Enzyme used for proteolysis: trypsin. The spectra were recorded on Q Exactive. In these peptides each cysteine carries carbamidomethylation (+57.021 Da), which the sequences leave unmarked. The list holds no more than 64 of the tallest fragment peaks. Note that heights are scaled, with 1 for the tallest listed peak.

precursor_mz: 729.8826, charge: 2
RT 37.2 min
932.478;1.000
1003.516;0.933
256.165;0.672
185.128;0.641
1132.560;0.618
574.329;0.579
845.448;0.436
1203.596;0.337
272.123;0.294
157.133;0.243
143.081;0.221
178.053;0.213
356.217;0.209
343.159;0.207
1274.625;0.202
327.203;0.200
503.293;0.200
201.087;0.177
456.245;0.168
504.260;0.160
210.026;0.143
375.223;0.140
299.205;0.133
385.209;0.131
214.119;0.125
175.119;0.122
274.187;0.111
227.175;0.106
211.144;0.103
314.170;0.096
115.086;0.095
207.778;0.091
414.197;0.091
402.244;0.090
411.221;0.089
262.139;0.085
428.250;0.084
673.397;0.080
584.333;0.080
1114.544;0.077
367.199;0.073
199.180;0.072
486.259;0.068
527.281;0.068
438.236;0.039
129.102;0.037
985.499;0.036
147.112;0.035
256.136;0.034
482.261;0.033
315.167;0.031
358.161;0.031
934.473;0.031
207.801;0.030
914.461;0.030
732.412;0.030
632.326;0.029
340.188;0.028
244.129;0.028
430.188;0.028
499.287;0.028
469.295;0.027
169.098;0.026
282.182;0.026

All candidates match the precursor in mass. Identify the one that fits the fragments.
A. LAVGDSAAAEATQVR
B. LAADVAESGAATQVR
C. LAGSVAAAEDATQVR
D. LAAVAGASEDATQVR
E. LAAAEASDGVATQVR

The peptide is LAAAEASDGVATQVR (E). Ion types: b and y; matched: 10 for A, 9 for B, 9 for C, 9 for D and 17 for E.

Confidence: near certain, 99%
Peak assignments: 115.086 internal-AA-CO; 143.081 internal-AA; 157.133 a2; 175.119 y1; 185.128 b2; 201.087 internal-AE; 214.119 internal-AAA; 256.165 b3; 272.123 internal-AAE; 274.187 y2; 299.205 a4; 327.203 b4; 343.159 internal-AAAE; 402.244 y3; 428.250 a5; 438.236 b5-H2O; 456.245 b5; 499.287 a6; 503.293 y4; 527.281 b6; 574.329 y5; 673.397 y6; 845.448 y8; 914.461 y9-H2O; 932.478 y9; 985.499 y10-H2O; 1003.516 y10; 1114.544 y11-H2O; 1132.560 y11; 1203.596 y12; 1274.625 y13